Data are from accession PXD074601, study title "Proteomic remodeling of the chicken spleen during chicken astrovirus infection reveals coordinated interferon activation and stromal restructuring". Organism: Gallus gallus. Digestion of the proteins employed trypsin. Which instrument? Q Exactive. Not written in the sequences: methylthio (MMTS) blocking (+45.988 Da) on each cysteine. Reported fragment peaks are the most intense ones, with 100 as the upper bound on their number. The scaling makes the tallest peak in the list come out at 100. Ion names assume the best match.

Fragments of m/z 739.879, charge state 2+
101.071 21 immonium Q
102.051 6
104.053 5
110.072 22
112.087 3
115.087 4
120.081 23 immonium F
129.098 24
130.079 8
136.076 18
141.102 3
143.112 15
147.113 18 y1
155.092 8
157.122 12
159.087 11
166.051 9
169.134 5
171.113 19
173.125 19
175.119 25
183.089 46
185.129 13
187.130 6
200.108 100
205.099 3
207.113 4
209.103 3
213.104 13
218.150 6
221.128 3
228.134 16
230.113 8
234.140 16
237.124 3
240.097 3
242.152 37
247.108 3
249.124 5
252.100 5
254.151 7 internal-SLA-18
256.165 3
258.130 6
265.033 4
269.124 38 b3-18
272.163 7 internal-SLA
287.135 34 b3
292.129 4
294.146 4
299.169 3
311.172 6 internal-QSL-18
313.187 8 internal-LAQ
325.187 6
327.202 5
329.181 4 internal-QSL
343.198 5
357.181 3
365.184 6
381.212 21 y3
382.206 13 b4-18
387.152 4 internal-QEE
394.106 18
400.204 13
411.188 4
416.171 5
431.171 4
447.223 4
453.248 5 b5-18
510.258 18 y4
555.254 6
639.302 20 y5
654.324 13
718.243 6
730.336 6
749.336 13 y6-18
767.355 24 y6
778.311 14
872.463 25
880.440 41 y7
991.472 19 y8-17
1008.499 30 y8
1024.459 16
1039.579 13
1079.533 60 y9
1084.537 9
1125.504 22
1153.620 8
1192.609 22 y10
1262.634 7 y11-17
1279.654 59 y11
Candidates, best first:
1. AQSLAQLQEEFSK, probability 99%
PTMs: none
Calculated monoisotopic mass: 1477.7413 Da
Cleavages seen: 10 of 12
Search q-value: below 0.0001
Protein: protein-tyrosine-phosphatase (PTPN7, A0A1D5PFJ3)
Position in protein: 94-106
Taxon: Gallus gallus
Order not fixed by the main ion series: A1-Q2, F11-S12